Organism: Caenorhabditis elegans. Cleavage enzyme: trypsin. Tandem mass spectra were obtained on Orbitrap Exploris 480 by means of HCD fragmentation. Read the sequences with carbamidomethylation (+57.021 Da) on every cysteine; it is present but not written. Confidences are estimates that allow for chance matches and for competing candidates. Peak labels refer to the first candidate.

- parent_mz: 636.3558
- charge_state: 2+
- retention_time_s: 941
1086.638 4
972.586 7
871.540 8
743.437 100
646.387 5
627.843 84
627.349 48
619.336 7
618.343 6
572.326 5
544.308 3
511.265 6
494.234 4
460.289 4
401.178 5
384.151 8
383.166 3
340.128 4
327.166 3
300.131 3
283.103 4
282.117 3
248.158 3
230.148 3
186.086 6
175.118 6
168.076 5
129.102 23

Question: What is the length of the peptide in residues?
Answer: Length: 12 residues.

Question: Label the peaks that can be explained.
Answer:
b2-H2O	168.076
y1	175.118
b2	186.086
internal TK	230.148
b3-H2O	282.117
b3-NH3	283.103
b3	300.131
b4-H2O	383.166
b4-NH3	384.151
b4	401.178
y4	460.289
b5-H2O	511.265
y11^2	572.326
prec-H2O^2	627.349
prec-NH3^2	627.843
y6	646.387
y7	743.437
y8	871.540
y9	972.586
y10	1086.638

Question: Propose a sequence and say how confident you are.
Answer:
#1 QGNTKPSVATLR 0.99

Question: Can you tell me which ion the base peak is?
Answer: At m/z 743.437 the ion is y7, which denotes the last 7 residues (PSVATLR), charge 1+.

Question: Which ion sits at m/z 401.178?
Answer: Peak at m/z 401.178, assigned b4: the first 4 residues (QGNT), charge 1+.

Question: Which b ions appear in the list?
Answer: b2, b3 and b4.

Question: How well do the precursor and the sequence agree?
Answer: Calculated m/z: 636.3570; error: -1.8 ppm.